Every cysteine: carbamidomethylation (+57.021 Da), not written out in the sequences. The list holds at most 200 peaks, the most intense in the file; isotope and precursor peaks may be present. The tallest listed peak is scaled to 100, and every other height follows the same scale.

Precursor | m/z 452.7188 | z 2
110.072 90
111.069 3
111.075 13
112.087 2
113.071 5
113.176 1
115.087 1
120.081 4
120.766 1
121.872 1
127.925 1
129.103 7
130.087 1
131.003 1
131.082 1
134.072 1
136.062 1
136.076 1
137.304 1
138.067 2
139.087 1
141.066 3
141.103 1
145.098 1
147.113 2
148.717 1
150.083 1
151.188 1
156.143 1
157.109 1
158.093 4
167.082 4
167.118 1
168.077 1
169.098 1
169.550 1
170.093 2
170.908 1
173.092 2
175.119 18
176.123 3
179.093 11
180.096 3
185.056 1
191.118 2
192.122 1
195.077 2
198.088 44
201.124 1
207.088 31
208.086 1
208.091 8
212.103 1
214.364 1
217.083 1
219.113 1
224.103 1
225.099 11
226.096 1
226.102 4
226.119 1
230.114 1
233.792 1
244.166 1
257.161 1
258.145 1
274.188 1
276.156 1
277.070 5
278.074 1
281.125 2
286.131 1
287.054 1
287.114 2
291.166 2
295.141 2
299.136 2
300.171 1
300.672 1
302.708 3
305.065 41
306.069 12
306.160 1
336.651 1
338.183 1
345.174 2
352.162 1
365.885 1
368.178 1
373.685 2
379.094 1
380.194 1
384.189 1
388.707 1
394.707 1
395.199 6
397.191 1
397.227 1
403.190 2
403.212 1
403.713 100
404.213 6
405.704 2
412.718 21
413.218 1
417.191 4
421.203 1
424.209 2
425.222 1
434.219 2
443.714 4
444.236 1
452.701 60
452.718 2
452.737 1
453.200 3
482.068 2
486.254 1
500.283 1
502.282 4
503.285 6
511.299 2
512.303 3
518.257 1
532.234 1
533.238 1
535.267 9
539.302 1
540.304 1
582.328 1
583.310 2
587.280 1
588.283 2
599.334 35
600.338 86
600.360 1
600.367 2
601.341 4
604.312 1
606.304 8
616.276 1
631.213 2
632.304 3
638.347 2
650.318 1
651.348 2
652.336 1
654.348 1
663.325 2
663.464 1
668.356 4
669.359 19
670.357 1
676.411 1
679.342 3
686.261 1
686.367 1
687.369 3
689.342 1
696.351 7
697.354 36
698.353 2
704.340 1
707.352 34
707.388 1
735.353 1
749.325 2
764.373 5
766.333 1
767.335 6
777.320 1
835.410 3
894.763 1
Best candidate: S(-18.01)AGTATQMR, 90%
PTMs: dehydration on S1 | Formula: C35H61N13O13S | Calculated monoisotopic mass: 903.4232 Da | Intensity explained: 17% | Backbone bonds with an ion: 8 of 8 | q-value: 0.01 | Residues whose order the peaks leave open: none
Fragment ions: 112.087 (Imm-R-NH3) | 113.071 (a2) | 141.066 (b2) | 157.109 (y1-H2O) | 158.093 (y1-NH3) | 170.093 (a3) | 175.119 (y1) | 176.123 (y1 iso1) | 198.088 (b3) | 281.125 (b4-H2O) | 295.141 (y5-NH3++) | 299.136 (b4) | 306.160 (y2) | 345.174 (y6-H2O++) | 352.162 (b5-H2O) | 373.685 (y7-H2O++) | 417.191 (y3-NH3) | 434.219 (y3) | 443.714 (prec-H2O++) | 452.718 (prec++) | 535.267 (y4) | 606.304 (y5) | 689.342 (y6-H2O) | 707.352 (y6) | 764.373 (y7) | 835.410 (y8)

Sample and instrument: Derived from Homo sapiens. Recorded for this sample: material: brain tissue, hippocampal formation; clinical group: Alzheimer's disease (Braak stage III-IV); extract: Fe(III)-IMAC phosphopeptide enrichment. Proteins were proteolysed with trypsin. Fragment spectra were generated by HCD and measured on Q Exactive HF.